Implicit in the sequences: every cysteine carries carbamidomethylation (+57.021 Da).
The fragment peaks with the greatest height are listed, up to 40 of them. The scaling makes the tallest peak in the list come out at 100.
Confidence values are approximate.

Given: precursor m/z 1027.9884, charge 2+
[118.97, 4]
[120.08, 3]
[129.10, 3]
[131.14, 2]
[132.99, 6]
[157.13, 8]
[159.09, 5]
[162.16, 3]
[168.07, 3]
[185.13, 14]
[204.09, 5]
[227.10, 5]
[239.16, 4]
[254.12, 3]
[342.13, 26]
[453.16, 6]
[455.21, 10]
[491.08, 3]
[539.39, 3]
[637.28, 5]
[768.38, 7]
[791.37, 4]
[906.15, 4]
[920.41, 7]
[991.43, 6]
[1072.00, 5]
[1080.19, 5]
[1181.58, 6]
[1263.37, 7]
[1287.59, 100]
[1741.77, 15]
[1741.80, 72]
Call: ALEPEDLPQAAEQDEMRL 0.90
PTMs: none
Formula: C86H139N23O33S
Precursor mass error: -0.2 ppm
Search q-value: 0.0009
Organism: Mus musculus
Measured neutral mass: 2053.962 Da
Fragment ions:
1287.59	y11
1741.80	y15
342.13	internal PED
185.13	b2
455.21	internal PEDL
157.13	a2
768.38	b7
920.41	y7
637.28	b6-H2O
227.10	internal EP
791.37	y6

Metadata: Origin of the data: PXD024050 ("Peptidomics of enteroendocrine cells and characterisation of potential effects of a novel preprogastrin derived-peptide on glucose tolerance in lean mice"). Sample from Mus musculus. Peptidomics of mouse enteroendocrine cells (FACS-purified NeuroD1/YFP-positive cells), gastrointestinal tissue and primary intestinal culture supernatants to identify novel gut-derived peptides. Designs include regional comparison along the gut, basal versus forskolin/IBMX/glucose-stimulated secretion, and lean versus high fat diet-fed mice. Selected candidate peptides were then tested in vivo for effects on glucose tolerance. Which protease was used? None; the peptides were measured undigested. The instrument in this experiment was Q Exactive.